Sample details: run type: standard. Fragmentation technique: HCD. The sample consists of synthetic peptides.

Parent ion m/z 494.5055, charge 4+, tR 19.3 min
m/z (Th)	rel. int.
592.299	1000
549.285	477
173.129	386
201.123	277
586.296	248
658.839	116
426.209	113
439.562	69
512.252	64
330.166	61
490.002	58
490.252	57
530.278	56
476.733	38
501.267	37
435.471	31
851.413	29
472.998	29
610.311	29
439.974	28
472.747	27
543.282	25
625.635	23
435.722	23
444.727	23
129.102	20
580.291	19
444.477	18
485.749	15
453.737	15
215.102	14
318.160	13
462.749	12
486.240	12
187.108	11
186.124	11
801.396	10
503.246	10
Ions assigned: 173.129 a2+; 186.124 int. GK; 201.123 b2+; 318.160 y9+++; 330.166 b3+; 426.209 y8++; 439.562 y13+++; 444.477 y18++++; 444.727 y18++++ 13C; 472.747 y19++++; 472.998 y19++++ 13C; 476.733 y9++; 490.002 parent-H2O++++; 490.252 parent-NH3++++; 501.267 y15+++; 503.246 y10-H2O++; 512.252 y10++; 530.278 y16+++; 549.285 y17+++; 592.299 y18+++; 610.311 y5+; 658.839 y13++; 851.413 y8+
Call: SLEGSGKPPVATPSGPHSNR
Confidence: probable
Modifications: none
Elemental formula: C83H135N27O29
Calculated monoisotopic mass: 1973.9919 Da
Matched intensity: 86%
Bond coverage: 10 of 19
Observed mass: 1973.993 Da
Order taken from the database: G6-K7, P8-V10, P13-G15, P16-R20